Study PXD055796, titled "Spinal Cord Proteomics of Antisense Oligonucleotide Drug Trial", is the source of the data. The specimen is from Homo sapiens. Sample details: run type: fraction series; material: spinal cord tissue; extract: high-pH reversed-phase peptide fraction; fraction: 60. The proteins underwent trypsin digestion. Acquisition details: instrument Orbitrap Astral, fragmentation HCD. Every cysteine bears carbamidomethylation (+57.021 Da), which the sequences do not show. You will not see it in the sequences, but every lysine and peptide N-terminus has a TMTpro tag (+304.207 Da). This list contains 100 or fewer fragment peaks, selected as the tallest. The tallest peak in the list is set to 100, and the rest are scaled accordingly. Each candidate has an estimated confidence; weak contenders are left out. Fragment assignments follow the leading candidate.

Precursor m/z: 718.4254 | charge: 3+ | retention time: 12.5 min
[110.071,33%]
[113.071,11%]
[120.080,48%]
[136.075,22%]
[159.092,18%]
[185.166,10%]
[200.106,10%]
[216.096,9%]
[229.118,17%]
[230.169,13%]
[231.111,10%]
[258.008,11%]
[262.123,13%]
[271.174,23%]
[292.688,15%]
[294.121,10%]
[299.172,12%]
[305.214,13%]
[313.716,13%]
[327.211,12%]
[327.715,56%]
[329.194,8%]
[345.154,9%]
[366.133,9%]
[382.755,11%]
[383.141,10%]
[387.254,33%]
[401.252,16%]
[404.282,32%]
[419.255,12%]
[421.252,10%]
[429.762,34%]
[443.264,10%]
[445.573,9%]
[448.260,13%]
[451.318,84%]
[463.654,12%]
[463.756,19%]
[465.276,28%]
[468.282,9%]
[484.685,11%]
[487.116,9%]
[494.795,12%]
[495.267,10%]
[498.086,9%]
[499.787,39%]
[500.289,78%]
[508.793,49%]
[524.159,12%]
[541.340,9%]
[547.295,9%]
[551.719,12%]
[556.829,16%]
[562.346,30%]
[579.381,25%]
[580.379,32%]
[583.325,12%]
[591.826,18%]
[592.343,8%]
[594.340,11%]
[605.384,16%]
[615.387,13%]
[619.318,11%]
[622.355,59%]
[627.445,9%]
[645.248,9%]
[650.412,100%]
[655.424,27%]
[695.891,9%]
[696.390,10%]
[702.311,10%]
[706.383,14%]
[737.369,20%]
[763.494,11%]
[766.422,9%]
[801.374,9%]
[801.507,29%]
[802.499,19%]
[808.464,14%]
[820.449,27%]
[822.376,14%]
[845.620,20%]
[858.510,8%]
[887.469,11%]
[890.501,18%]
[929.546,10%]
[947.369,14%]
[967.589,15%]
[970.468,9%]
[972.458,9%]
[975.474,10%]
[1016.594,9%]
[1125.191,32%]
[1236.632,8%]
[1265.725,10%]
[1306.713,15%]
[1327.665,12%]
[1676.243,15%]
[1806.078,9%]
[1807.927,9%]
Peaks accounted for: 451.318 = y(1) +K; 579.381 = y(2) +Q; 650.412 = y(3) +A; 763.494 = y(4) +L; 967.589 = y(6) +GF; 404.282 = b(1) +V; 541.340 = b(2) +H; 271.174 = b(2)(2+); 327.715 = b(3)(2+) +L; 401.252 = b(4)(2+) +F; 858.510 = b(5) +G; 429.762 = b(5)(2+); 929.546 = b(6) +A; 465.276 = b(6)(2+); 1016.594 = b(7) +S; 508.793 = b(7)(2+); 622.355 = b(10)(2+) +LGG; 695.891 = b(11)(2+) +F; 562.346 = y(2)-NH3; 499.787 = b(7)-H2O(2+); 216.096 = int(GAS); 110.071 = immonium H; 120.080 = immonium F; 305.214 = intact tag; 696.390 = b(11)(2+) M+1
Best candidate: VHLFGASLGGFLAQK
Certainty: 0.99
Mods: only the fixed ones; Chemical formula: C89[13C]14H163N21[15N]4O24; Calculated mass: 2152.2654 Da; Intensity explained: 41%; From protein: Maspardin (SPG21, Q9NZD8); Observed mass: 2152.254 Da; Stretches of unproven order: L8-G9